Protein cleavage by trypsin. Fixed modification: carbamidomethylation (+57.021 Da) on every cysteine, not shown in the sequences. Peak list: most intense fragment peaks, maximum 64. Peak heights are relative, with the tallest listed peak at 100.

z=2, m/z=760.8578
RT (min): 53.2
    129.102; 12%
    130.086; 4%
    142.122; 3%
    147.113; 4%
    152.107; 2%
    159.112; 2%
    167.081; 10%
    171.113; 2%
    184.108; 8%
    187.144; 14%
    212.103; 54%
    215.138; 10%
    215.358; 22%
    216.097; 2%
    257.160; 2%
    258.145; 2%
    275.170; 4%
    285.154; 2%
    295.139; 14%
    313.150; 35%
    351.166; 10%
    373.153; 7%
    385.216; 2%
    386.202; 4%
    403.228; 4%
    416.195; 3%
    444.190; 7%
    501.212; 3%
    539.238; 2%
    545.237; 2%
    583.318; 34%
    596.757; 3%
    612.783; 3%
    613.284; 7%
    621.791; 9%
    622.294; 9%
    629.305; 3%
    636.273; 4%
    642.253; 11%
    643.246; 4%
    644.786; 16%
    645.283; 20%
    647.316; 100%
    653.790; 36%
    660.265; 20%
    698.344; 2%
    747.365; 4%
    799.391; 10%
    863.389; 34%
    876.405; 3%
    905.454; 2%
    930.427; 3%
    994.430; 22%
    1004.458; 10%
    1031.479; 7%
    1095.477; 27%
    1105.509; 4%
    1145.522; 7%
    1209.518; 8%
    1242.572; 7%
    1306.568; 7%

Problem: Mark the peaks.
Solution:
y(1) +K	147.113
y(2) +Q	275.170
y(3) +Q	403.228
y(5) +PM[+15.9949]	647.316
y(7) +TD	863.389
y(8) +M	994.430
y(9) +T	1095.477
y(10) +N	1209.518
y(11) +P	1306.568
y(11)++	653.790
b(2) +LT	215.138
y(1)-H2O	129.102
y(1)-NH3	130.086
y(2)-H2O	257.160
y(2)-NH3	258.145
y(3)-H2O	385.216
y(3)-NH3	386.202
y(5)-CH4SO	583.318
y(6)-CH4SO	698.344
y(7)-CH4SO	799.391
y(8)-CH4SO	930.427
y(9)-CH4SO	1031.479
y(9)-H2O++	539.238
y(10)-CH4SO	1145.522
y(11)-CH4SO	1242.572
y(11)-CH4SO++	621.791
y(11)-H2O++	644.786
y(11)-NH3++	645.283
a(2)	187.144
PN-CO internal	184.108
PN internal	212.103
NT internal	216.097
TPN-H2O internal	295.139
TPN internal	313.150
PM[+15.9949]Q internal	373.153
PNTM internal	444.190
PM[+15.9949]QQ internal	501.212
PNTMT internal	545.237
PNTMTD internal	660.265
y(11)-CH4SO++ 13C	622.294

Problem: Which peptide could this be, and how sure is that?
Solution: {"LTPNTMTDPM[+15.9949]QQK": 0.99}

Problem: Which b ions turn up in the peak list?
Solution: b2.

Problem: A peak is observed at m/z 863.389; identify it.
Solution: Peak at m/z 863.389, assigned y(7): the last 7 residues (TDPMQQK), charge 1+.